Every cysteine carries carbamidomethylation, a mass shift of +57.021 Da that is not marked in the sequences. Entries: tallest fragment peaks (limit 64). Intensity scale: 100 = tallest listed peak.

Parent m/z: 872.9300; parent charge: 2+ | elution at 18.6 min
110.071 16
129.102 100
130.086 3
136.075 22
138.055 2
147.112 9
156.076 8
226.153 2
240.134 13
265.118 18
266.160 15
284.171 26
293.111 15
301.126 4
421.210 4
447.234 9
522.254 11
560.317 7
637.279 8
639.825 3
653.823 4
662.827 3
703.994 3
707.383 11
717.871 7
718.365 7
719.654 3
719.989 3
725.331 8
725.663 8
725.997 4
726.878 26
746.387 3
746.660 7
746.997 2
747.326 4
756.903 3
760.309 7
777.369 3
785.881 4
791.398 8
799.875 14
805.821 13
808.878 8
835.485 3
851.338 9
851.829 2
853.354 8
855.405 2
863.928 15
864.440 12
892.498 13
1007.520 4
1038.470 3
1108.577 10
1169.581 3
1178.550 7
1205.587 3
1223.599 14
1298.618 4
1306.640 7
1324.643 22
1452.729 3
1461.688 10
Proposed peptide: YEKTDTDGKFLYHK, probability 0.99
Modified residues: none | Molecular formula: C80H117N19O25 | Precursor mass error: -0.8 ppm | Intensity explained: 76% | Bonds covered: 13 of 13 | From protein: Protein AMBP (AMBP, P02760) | Residues: 98-111 | Taxon: Homo sapiens | Precursor neutral mass: 1743.845 Da
Fragment assignments: y1 147.11, y2 284.17, y3 447.23, y4 560.32, y5 707.38, y6 835.49, y7 892.50, y8 1007.52, y9 1108.58, y10 1223.60, y11 1324.64, y11 2+ 662.83, y12 1452.73, y12 2+ 726.88, y13 2+ 791.40, b2 293.11, b3 421.21, b4 522.25, b5 637.28, b7 853.35, b9 1038.47, b11 1298.62, b12 1461.69, b13 2+ 799.88, y1-H2O 129.10, y1-NH3 130.09, y2-H2O 266.16, y10-H2O 1205.59, y11-H2O 1306.64, y11-H2O 2+ 653.82, y12-H2O 2+ 717.87, y12-NH3 2+ 718.37, a2 265.12, p-H2O 2+ 863.93, YH internal 301.13, H immonium 110.07, Y immonium 136.08

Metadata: Organism: Homo sapiens. Sample details: material: urine; clinical group: healthy; extract: protein fraction (ultrafiltration retentate, digested); fraction: fraction 7-9; method: LC-MS/MS, Q Exactive. Tandem mass spectra were obtained by HCD.